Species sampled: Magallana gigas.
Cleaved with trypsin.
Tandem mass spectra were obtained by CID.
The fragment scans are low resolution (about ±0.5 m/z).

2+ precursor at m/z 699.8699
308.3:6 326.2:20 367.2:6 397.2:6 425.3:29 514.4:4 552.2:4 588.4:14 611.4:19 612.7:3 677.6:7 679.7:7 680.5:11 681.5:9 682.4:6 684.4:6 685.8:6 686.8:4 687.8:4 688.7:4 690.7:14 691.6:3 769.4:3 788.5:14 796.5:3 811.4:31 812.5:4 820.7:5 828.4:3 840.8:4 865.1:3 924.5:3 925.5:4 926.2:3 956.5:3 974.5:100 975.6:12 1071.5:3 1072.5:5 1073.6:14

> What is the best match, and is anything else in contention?
DPLVYISPFGYK
Confidence in the match: near certain

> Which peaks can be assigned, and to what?
974.5 y8; 811.4 y7; 425.3 b4; 326.2 b3; 611.4 y5; 588.4 b5; 690.7 p-H2O²⁺; 1073.6 y9; 788.5 b7; 975.6 y8 13C; 308.3 b3-H2O; 397.2 a4; 684.4 b6-NH3; 367.2 y3; 812.5 y7 13C; 514.4 y4; 956.5 y8-H2O; 1071.5 b10-H2O